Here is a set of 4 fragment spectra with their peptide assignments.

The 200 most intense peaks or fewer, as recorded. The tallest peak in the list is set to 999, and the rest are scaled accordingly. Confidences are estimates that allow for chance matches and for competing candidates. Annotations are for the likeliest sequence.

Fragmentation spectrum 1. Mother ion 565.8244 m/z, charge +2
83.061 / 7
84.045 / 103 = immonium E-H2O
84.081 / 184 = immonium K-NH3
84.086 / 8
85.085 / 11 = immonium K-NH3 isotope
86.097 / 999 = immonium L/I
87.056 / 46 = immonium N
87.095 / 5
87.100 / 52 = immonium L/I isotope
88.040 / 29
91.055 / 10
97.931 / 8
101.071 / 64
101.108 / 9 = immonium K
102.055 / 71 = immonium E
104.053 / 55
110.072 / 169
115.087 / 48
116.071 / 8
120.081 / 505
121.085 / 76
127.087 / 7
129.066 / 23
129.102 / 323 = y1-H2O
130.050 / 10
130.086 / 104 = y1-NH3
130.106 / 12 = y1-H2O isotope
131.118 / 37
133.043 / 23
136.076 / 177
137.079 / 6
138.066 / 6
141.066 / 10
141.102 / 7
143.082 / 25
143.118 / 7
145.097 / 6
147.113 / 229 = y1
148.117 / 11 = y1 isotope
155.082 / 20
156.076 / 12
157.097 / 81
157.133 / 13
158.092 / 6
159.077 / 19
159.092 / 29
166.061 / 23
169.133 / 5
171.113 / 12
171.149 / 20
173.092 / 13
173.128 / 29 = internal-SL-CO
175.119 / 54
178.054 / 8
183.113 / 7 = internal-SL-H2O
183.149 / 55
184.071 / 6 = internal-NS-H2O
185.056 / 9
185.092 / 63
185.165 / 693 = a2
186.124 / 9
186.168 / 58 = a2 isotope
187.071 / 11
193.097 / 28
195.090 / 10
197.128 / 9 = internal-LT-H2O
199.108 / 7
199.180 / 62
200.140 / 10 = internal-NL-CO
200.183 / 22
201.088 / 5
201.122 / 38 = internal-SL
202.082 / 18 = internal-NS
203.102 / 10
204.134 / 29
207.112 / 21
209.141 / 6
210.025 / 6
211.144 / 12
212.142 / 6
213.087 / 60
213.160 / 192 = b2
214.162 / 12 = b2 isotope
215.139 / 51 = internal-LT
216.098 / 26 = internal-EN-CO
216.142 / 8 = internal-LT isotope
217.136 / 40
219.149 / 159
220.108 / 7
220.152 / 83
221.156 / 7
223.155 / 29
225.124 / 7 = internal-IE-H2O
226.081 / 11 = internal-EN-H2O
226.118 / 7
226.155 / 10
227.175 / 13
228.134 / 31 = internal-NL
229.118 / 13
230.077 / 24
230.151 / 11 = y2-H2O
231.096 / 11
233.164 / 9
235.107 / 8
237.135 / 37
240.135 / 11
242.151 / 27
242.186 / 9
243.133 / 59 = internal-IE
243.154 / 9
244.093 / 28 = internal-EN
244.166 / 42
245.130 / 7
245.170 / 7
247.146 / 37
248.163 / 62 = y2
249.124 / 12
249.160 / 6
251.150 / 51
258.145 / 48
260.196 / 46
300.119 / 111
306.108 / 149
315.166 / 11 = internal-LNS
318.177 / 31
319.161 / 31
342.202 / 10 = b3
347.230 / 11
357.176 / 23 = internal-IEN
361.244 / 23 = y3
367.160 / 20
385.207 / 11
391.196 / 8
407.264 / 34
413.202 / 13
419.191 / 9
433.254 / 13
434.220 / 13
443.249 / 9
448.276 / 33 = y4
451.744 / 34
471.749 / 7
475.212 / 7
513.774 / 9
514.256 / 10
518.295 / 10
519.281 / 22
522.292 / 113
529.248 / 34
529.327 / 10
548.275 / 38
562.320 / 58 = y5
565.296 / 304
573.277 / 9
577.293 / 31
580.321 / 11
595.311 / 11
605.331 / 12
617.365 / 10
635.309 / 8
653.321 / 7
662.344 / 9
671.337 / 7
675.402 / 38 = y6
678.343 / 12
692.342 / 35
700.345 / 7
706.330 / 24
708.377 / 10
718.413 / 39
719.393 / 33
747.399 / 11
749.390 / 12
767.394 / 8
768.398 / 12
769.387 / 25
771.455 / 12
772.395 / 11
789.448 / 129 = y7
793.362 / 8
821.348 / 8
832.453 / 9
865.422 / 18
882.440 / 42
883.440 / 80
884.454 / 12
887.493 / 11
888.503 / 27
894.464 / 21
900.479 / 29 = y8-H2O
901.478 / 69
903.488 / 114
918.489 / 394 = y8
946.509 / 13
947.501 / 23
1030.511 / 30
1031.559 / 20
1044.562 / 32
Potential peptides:
  VIENLNSLTK, probability 0.99

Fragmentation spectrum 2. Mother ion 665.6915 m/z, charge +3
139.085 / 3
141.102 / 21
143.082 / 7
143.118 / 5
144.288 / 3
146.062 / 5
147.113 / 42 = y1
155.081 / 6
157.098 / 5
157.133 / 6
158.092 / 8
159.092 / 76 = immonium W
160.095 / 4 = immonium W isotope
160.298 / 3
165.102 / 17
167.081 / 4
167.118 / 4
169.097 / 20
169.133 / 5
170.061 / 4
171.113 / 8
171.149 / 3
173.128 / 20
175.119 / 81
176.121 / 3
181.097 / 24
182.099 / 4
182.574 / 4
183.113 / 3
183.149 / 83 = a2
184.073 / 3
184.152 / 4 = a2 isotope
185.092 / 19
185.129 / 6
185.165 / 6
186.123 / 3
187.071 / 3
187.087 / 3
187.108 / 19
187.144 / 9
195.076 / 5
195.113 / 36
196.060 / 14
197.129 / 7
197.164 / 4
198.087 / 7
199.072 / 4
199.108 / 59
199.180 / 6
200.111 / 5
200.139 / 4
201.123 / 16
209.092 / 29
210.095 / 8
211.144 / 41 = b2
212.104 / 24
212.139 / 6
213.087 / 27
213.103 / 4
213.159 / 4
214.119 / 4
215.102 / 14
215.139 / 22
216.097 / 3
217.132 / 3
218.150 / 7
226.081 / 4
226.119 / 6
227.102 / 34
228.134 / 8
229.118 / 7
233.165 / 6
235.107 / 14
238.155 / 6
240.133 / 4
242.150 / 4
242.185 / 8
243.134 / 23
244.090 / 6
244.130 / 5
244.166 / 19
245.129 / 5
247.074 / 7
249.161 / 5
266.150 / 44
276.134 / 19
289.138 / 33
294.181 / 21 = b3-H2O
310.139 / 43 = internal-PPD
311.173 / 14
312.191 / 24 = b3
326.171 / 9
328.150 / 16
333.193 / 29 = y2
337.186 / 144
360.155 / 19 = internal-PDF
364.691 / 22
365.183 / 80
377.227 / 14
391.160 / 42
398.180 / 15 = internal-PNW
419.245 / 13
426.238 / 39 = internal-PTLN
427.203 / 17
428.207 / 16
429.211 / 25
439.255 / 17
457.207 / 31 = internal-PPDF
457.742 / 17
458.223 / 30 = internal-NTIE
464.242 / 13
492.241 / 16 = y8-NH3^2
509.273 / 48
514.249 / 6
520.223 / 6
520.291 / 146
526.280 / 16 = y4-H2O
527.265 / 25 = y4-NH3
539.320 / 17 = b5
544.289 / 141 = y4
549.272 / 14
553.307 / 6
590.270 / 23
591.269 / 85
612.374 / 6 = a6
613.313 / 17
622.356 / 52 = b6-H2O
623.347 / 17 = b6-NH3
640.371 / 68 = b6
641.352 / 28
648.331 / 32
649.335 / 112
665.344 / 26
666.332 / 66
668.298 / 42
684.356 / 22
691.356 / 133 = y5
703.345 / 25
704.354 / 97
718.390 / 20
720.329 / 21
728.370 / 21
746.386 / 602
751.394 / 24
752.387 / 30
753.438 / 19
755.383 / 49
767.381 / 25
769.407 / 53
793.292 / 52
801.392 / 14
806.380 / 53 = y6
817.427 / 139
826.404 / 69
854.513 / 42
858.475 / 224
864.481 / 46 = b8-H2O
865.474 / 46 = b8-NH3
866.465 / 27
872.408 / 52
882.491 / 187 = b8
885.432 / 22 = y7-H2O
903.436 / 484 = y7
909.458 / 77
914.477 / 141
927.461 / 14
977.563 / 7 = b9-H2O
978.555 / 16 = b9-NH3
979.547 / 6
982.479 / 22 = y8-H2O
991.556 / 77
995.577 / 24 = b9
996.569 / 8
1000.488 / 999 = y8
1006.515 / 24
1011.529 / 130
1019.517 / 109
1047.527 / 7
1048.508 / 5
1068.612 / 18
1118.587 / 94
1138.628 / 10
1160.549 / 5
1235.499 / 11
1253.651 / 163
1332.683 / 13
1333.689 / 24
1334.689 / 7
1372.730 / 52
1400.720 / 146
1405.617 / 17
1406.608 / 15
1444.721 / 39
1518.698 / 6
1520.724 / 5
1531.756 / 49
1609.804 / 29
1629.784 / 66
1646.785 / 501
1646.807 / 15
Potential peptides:
  LPTLNTIEIPPDFPNWK, probability 0.95

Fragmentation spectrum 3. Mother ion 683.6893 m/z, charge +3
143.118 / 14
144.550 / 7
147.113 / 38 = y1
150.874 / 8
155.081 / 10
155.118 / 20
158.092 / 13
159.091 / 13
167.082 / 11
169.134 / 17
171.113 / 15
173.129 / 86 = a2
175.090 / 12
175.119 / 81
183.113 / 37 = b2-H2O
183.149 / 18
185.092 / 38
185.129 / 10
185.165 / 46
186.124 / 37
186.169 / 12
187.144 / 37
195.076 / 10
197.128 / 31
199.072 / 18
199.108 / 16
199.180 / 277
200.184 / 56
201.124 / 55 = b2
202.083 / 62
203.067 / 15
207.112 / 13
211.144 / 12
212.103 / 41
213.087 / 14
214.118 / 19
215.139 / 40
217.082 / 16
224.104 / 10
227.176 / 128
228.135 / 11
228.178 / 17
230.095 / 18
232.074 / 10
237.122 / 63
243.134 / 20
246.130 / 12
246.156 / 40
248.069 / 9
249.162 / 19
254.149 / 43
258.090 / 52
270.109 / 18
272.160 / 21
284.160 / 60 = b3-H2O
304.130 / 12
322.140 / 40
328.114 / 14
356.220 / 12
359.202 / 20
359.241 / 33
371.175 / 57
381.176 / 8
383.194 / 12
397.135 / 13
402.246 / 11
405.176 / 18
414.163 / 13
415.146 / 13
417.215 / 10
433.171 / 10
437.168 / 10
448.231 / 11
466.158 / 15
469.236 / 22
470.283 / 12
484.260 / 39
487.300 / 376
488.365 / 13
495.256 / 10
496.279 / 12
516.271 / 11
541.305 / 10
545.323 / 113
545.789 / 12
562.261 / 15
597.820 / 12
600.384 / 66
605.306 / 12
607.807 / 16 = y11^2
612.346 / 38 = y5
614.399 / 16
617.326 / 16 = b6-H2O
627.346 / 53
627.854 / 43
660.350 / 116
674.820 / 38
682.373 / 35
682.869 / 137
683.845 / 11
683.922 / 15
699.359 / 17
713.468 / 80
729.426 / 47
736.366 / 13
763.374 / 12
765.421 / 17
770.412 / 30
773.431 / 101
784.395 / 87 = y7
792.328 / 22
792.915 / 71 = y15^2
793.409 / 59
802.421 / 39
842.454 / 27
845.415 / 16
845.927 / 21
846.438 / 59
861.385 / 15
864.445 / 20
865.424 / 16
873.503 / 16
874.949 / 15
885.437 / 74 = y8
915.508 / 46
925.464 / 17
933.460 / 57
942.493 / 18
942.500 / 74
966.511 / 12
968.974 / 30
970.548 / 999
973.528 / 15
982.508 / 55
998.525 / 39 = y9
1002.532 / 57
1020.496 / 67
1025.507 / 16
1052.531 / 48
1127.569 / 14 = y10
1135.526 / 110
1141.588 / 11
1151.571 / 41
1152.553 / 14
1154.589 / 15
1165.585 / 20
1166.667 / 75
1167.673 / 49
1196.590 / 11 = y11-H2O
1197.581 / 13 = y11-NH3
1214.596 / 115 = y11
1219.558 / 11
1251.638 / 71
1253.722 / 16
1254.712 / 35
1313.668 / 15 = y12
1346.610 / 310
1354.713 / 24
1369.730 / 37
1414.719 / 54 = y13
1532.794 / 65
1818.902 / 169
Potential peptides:
  LSTYGLTVSELTGDHNLTK, probability 0.90

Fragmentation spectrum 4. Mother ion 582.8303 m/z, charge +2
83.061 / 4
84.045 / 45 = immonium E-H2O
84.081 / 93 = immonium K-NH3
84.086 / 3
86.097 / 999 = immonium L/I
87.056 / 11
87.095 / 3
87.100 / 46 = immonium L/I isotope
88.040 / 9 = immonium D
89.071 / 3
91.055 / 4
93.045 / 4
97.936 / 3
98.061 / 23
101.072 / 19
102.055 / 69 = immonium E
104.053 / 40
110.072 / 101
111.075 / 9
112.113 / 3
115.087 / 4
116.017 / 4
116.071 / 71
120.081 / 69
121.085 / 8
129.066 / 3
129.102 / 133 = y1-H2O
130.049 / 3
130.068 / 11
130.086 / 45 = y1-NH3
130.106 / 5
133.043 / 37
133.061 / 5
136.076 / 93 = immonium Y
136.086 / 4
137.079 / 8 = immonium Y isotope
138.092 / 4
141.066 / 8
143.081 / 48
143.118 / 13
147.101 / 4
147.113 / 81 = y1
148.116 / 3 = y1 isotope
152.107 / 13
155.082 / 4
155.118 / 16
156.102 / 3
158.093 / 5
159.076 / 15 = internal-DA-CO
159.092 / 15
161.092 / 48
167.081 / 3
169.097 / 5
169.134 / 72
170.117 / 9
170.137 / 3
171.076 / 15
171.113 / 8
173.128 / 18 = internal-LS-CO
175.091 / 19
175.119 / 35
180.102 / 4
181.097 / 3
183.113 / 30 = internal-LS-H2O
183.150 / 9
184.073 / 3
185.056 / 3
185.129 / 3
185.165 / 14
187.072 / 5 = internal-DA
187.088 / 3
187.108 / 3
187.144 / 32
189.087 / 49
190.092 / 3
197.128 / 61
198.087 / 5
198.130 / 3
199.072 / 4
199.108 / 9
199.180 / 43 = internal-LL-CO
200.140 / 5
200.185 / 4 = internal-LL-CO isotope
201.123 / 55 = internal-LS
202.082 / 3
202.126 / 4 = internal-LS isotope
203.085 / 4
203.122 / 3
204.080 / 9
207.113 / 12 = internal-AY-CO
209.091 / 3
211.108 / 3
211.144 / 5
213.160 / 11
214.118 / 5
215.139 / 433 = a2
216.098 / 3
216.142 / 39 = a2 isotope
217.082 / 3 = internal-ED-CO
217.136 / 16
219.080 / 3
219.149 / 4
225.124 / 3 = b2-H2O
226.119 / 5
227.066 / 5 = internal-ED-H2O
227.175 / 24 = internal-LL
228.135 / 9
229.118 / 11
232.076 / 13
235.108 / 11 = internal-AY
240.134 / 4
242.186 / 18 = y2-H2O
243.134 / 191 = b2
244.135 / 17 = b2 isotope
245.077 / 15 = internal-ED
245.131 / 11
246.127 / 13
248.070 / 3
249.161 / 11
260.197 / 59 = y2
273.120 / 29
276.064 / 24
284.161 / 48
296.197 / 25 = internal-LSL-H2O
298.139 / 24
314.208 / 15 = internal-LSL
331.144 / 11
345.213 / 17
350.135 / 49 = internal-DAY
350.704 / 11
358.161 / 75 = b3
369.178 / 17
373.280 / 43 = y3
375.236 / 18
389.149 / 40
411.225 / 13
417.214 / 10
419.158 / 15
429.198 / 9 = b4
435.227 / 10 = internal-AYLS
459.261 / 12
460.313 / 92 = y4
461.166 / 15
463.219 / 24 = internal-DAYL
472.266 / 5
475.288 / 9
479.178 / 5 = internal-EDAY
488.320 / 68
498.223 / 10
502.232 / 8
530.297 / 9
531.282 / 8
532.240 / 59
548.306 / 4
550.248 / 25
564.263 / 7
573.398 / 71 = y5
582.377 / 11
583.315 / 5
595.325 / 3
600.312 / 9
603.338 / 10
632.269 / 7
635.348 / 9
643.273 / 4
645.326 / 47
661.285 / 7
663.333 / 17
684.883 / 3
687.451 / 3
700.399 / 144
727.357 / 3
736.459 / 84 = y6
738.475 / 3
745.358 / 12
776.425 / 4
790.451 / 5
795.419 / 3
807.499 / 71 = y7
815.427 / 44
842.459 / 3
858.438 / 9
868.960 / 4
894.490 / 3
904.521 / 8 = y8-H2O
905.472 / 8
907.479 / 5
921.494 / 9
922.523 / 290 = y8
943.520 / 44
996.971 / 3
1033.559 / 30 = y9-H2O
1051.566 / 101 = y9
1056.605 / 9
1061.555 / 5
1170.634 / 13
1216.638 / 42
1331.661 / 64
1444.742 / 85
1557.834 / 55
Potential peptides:
  LEDAYLSLLK, probability 0.99

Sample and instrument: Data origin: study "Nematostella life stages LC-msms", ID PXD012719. Sample: Nematostella vectensis. Digestion: trypsin. Instrument used: Q Exactive. Multiply charged fragments may be listed at their singly charged m/z, since the data were charge-deconvoluted.